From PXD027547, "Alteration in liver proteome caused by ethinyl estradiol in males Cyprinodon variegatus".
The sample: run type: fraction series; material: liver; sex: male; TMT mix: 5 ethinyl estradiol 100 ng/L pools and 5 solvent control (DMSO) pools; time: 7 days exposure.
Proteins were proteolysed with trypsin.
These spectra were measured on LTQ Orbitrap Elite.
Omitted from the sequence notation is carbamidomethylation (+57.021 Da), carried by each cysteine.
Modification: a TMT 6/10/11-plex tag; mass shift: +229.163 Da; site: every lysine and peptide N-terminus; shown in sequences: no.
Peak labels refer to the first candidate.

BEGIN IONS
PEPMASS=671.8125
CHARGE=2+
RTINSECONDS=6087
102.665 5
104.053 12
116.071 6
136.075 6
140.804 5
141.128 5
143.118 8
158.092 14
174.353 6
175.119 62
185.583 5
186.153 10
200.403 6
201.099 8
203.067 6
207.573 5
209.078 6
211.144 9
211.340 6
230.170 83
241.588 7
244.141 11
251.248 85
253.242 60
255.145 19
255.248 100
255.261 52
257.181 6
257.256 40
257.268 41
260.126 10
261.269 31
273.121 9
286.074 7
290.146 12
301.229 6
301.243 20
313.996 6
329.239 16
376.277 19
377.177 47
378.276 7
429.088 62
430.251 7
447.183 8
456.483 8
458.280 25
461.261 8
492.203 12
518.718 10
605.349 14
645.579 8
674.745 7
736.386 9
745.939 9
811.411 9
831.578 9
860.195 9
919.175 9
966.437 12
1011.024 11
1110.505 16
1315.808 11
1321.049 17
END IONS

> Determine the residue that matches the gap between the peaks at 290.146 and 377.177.
Observed difference: 87.031. Matching residue: serine (S). Residue mass: 87.032.

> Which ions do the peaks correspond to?
y1 +R 175.119
y2 +N(deam) 290.146
y3 +S 377.177
y4 +D 492.203
b1 +V 329.239
b2 +E 458.280
b3 +F 605.349
b4 +M 736.386
b6 +DD 966.437
y1-NH3 158.092
y2-NH3 273.121
a1 301.243
M immonium 104.053
intact tag 230.170

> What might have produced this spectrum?
VEFMDDSN(deam)R
Chance of being right: 0.99

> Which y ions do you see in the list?
y1, y2, y3 and y4.

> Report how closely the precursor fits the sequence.
The m/z should be 671.8110 in theory, so the error is +2.3 ppm.